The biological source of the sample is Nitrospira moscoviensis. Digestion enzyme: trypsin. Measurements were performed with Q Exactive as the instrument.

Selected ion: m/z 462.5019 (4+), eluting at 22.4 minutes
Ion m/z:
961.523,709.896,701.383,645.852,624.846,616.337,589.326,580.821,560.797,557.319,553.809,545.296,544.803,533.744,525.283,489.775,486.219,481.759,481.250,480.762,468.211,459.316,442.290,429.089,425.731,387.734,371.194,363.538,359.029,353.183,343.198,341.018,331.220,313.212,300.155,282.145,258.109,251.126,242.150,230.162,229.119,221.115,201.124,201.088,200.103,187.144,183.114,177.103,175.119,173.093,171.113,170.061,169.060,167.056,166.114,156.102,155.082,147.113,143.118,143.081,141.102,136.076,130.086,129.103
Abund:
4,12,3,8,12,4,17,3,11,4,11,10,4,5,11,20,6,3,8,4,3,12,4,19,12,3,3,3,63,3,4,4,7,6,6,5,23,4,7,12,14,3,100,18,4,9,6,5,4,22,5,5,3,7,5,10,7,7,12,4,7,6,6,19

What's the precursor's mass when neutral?
By the relation M = (m/z − 1.00728) × 4, M is 1845.978 Da.

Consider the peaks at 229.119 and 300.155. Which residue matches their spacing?
Here the gap is 71.036, a match for alanine (A) with its residue mass of 71.037.

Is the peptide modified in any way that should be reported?
No, none to report.

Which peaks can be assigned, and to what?
147.113 = y1; 459.316 = y3; 230.162 = y3(2+); 387.734 = y6(2+); 489.775 = y8(2+); 553.809 = y9(2+); 589.326 = y10(2+); 624.846 = y11(2+); 709.896 = y13(2+); 229.119 = b2; 300.155 = b3; 486.219 = b5; 129.103 = y1-18; 130.086 = y1-17; 442.290 = y3-17; 557.319 = y4-17; 961.523 = y8-17; 544.803 = y9-18(2+); 545.296 = y9-17(2+); 616.337 = y11-17(2+); 701.383 = y13-17(2+); 282.145 = b3-18; 468.211 = b5-18; 201.124 = a2; 143.081 = internal AA; 143.118 = internal GL-28; 171.113 = internal GL; 173.093 = internal AE-28; 200.103 = internal AQ; 201.088 = internal AE; 242.150 = internal GLA; 258.109 = internal AEG; 313.212 = internal RR; 371.194 = internal IAEG

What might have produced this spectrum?
DIAEGLAAQGFTVDRRK [99%]

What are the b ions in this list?
b2, b3 and b5.

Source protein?
Large ribosomal subunit protein bL9 (rplI, A0A0K2G6G8), residues 97 to 113.

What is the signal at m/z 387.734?
The identity of the m/z 387.734 peak is y6(2+): the last 6 residues (TVDRRK), charge 2+.

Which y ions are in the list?
y1, y3, y6, y8, y9, y10, y11 and y13.